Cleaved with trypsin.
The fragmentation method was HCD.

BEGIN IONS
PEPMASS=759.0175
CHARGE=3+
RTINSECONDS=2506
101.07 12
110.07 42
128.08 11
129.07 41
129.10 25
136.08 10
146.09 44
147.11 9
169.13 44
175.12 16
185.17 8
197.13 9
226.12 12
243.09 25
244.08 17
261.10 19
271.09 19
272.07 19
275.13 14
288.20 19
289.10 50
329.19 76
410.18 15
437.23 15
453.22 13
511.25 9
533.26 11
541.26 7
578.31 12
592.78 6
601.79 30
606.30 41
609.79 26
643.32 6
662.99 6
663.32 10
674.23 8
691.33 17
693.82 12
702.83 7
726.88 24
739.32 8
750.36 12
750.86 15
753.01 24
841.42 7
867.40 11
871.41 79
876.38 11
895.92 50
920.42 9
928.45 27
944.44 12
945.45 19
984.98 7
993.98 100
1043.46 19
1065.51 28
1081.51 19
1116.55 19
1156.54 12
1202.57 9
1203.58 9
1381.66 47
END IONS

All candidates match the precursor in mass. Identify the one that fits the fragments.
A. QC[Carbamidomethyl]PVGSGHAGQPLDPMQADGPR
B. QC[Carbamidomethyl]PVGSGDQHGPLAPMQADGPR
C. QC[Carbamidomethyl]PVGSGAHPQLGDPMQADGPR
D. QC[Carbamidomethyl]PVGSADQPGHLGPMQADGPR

Option C.

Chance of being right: 0.99
What each peak is:
y1	175.12
y3	329.19
y6	643.32
y8	871.41
y10	1043.46
y11	1156.54
y13	1381.66
y13++	691.33
y17++	867.40
y18++	895.92
y19++	945.45
y20++	993.98
y20+++	662.99
b2	289.10
b14++	702.83
y14-H2O++	750.86
y20-H2O++	984.98
b2-H2O	271.09
b2-NH3	272.07
b8-H2O	739.32
b9-H2O	876.38
b14-H2O++	693.82
a1	101.07
a2	261.10
precursor-H2O+++	753.01
int(GA)	129.07
int(PV-CO)	169.13
int(PV)	197.13
int(PQ)	226.12
int(PQLGD)	511.25
Imm-H	110.07
y20+++ isotope	663.32